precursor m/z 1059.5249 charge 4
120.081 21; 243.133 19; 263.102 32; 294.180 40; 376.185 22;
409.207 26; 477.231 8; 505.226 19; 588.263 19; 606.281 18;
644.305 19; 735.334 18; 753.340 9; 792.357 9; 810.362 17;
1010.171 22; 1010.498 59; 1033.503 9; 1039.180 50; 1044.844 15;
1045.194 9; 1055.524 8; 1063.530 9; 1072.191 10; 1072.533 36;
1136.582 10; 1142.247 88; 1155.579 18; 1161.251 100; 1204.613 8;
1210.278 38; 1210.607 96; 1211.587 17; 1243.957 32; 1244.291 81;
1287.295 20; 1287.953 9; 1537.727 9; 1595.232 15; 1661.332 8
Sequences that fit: {"FDLETFGPLVSPPIRPSLSEGLFNAFDENRDNHIDFK isolated at M+1": "85%"}
Modified residues: none | Calculated monoisotopic mass: 4233.0807 Da | Cleavages seen: 12 of 36 | From protein: Ubiquitin carboxyl-terminal hydrolase 32 (USP32, Q8NFA0) | Species: Homo sapiens | Observed mass: 4234.070 Da (M+1 peak) | Stretches of unproven order: F1-D2, P8-L9, P12-D27, E28-I34, F36-K37
Ion assignments: 120.081 (immonium F) | 243.133 (LE internal) | 263.102 (b2) | 294.180 (y2) | 376.185 (b3) | 409.207 (y3) | 477.231 (a4) | 505.226 (b4) | 588.263 (b5-H2O) | 606.281 (b5) | 644.305 (y10(2+)) | 735.334 (b6-H2O) | 753.340 (b6) | 792.357 (b7-H2O) | 810.362 (b7) | 1010.171 (y26(3+)) | 1010.498 (y26(3+)+i) | 1039.180 (y27(3+)) | 1072.191 (y28(3+)) | 1072.533 (y28(3+)+i) | 1142.247 (y30(3+)) | 1161.251 (y31(3+)) | 1210.278 (y32(3+)) | 1210.607 (y32(3+)+i) | 1243.957 (y33(3+)) | 1244.291 (y33(3+)+i)

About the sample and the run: In terms of species, the sample is from Homo sapiens. Digested with trypsin. Fragmentation | HCD.